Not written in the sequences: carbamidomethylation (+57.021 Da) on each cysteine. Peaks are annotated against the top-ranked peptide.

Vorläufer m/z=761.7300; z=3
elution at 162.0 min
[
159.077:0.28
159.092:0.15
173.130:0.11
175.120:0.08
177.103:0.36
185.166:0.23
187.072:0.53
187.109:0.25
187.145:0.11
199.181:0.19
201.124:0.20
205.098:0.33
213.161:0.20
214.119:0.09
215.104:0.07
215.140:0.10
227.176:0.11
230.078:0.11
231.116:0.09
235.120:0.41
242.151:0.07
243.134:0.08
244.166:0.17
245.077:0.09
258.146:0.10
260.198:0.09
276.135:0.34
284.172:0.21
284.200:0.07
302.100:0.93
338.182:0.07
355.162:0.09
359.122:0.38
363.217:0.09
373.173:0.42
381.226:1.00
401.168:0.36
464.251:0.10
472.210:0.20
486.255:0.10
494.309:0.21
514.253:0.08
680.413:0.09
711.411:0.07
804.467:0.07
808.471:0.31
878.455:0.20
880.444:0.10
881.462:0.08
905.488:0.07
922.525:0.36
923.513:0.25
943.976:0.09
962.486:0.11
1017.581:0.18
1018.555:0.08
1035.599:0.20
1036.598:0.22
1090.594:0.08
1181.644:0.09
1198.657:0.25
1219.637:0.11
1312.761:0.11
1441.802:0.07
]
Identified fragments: 381.23: y3, 302.10: b3, 187.07: b2, 373.17: a4, 235.12: int PH, 359.12: int NDE, 401.17: b4, 808.47: y8, 159.08: a2, 1198.66: y11, 187.11: int SV, 185.17: int VI-CO, 1036.60: y10 isotope, 284.17: y2, 494.31: y4, 1035.60: y10, 213.16: int VI, 1017.58: y10-H2O, 230.08: int ND, 258.15: int ASV, 215.14: int EL-CO, 486.26: a5, 680.41: y6, 1181.64: y11-NH3, 363.22: y3-H2O, 214.12: int VN, 245.08: int ED, 243.13: int EL, 514.25: b5, 905.49: y9-NH3, 215.10: int DV
First choice: GEDVIVNDELYLNGASVLPHK picked at isotope +1 (0.80) / GEDVIVN(deam)DELYLNGASVLPHK (0.05)
Source protein: Mannose-1-phosphate guanylyltransferase catalytic subunit beta (GMPPB, Q9Y5P6)
Location: 327-347
Taxon: Homo sapiens
Neutral mass: 2282.168 Da (M+1 peak)

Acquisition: Organism of origin: Homo sapiens. Biopsies homogenized in sodium deoxycholate buffer, FASP trypsin digestion, ethyl acetate phase inversion cleanup; nanoLC C18 50 cm column, 225 min gradient, Q Exactive Plus positive mode DDA top12, technical triplicates. Conditions of this sample: material: colon mucosa biopsy (sigmoid); clinical group: ulcerative colitis (non-inflamed tissue); method: nanoLC C18, Q Exactive Plus, positive DDA, label-free. These are HCD spectra.